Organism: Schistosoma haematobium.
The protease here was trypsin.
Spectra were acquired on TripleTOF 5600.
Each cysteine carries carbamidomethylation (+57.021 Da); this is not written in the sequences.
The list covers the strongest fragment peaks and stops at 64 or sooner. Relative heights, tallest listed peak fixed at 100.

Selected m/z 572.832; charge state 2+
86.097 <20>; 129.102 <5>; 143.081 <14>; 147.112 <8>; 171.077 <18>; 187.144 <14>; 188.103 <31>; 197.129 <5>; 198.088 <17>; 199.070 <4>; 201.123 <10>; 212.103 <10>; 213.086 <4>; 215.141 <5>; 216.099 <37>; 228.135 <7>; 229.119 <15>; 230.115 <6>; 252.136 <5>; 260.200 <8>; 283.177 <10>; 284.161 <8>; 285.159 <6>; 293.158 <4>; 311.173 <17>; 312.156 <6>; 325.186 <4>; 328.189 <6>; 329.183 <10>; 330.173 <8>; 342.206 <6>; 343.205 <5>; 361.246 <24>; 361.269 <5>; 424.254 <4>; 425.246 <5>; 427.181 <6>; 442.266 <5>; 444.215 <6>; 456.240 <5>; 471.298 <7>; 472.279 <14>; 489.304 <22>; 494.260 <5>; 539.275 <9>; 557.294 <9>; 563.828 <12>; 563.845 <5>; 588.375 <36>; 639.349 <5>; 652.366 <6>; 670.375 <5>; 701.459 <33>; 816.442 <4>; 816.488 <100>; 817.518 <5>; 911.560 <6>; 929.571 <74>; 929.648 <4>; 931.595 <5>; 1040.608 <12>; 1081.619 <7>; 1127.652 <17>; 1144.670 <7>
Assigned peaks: 86.097 = immonium L/I; 129.102 = y1-H2O; 147.112 = y1; 187.144 = internal-TL-CO; 188.103 = a2; 197.129 = internal-TL-H2O; 198.088 = b2-H2O; 199.070 = b2-NH3; 201.123 = internal-LD-CO; 212.103 = internal-QT-H2O; 215.141 = internal-TL; 216.099 = b2; 228.135 = internal-VQ; 229.119 = internal-LD; 230.115 = internal-QT; 260.200 = y2; 311.173 = b3-H2O; 312.156 = b3-NH3; 328.189 = internal-DLV; 329.183 = b3; 342.206 = internal-LDL; 361.246 = y3; 427.181 = b4-NH3; 442.266 = internal-LVQT; 444.215 = b4; 471.298 = y4-H2O; 472.279 = y4-NH3; 489.304 = y4; 557.294 = b5; 563.828 = precursor-H2O(2+); 588.375 = y5; 701.459 = y6; 816.488 = y7; 911.560 = y8-H2O; 929.571 = y8
Peptide candidates: {"NTLDLVQTLK": "99%"}
PTMs: none | Formula: C50H89N13O17 | Monoisotopic mass: 1143.6499 Da | Backbone bonds with an ion: 8 of 9 | Precursor neutral mass: 1143.649 Da | Order not fixed by the main ion series: N1-T2